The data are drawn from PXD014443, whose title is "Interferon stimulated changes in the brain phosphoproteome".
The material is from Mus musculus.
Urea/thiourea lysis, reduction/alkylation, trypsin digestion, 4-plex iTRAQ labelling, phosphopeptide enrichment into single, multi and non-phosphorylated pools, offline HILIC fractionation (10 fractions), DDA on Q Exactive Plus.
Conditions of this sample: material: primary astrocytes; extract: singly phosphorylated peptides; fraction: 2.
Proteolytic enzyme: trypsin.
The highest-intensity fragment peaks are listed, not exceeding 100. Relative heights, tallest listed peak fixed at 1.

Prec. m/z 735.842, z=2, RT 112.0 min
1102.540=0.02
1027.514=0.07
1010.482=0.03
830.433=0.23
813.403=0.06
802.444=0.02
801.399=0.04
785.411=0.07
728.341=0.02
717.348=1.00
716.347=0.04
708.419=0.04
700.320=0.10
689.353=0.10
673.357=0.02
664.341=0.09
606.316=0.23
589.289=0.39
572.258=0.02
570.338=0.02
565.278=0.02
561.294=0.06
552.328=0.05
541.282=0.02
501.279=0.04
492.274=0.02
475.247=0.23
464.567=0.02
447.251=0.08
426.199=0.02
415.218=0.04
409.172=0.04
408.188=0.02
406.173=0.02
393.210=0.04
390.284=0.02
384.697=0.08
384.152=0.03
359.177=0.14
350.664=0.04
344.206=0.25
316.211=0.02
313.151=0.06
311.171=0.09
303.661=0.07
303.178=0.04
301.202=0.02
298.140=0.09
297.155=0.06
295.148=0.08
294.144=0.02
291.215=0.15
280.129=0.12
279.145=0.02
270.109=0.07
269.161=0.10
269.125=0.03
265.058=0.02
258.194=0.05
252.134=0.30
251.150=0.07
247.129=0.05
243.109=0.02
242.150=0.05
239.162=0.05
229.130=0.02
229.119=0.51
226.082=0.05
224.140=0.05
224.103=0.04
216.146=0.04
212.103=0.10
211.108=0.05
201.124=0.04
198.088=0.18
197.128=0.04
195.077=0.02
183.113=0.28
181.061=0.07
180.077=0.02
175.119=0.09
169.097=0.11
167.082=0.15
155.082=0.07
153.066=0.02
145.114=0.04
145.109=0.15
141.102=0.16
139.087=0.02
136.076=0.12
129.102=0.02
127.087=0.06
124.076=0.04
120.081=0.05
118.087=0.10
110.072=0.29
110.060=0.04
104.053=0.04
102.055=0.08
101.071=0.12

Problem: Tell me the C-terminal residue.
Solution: It is valine (V).

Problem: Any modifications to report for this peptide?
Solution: Yes: an iTRAQ 4-plex tag on the N-terminus and phosphorylation on S8.

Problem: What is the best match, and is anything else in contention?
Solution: (+144.10)-AQMNQIQS(+79.97)VEV
Estimated probability: 99%
Runners-up: none

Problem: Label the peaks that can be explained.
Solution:
101.071,imm(Q)
102.055,imm(E)
104.053,imm(M)
118.087,y1
145.109,cleaved tag
216.146,b1
229.119,y2-H2O
247.129,y2
316.211,a2
344.206,b2
415.218,y4-H3PO4
447.251,a3
475.247,b3
561.294,a4
572.258,b4-NH3
589.289,b4
689.353,a5
700.320,b5-NH3
717.348,b5
813.403,b6-NH3
830.433,b6
1027.514,b8-H3PO4

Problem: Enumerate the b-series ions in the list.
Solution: b1, b2, b3, b4, b5 and b6.